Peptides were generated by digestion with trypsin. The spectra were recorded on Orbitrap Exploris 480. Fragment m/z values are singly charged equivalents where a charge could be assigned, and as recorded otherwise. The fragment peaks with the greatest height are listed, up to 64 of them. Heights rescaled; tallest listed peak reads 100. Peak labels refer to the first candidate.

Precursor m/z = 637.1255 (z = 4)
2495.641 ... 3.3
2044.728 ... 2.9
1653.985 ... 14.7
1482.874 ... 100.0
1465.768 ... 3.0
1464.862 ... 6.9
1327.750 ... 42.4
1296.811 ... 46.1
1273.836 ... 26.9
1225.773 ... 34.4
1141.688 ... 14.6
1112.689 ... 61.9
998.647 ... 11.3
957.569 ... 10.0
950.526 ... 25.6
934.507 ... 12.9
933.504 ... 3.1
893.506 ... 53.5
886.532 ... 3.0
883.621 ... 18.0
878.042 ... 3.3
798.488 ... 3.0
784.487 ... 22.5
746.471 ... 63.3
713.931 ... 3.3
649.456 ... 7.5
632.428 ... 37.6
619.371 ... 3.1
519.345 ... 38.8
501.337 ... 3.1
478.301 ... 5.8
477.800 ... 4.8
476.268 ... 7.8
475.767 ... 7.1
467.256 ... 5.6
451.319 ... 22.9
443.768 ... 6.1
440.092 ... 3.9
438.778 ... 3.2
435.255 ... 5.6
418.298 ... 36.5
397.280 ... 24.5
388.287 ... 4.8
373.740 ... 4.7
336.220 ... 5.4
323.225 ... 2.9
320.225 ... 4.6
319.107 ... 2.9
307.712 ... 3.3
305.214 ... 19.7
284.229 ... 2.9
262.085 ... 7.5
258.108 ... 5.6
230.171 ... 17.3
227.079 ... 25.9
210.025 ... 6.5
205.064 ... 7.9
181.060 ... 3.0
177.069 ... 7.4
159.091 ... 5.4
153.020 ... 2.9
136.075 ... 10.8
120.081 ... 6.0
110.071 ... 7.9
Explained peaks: 451.32 is y1 +K(tmtpro) | 883.62 is y2 +K(tmtpro) | 998.65 is y3 +D | 1112.69 is y4 +N | 1225.77 is y5 +I | 1296.81 is y6 +A | 1482.87 is y8 +GE | 798.49 is y9++ +L | 418.30 is b1 +(tmtpro)-I | 519.35 is b2 +T | 632.43 is b3 +L | 746.47 is b4 +N | 893.51 is b5 +M(ox) | 950.53 is b6 +G | 1464.86 is y8-H2O | 501.34 is b2-H2O | 886.53 is b6-CH4SO | 933.50 is b6-NH3 | 177.07 is int M(ox)G-CO | 205.06 is int M(ox)G | 258.11 is int GEA | 262.09 is int NM(ox) | 319.11 is int NM(ox)G | 305.21 is intact tag
Ranking:
1) (tmtpro)-ITLNM(ox)GLGEAINDK(tmtpro)K(tmtpro), 99%
Molecular formula: C93[13C]21H196N22[15N]6O33S
Calculated monoisotopic mass: 2544.4767 Da
Matched intensity: 63%
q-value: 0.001
Observed mass: 2544.473 Da
Order taken from the database: G8-E9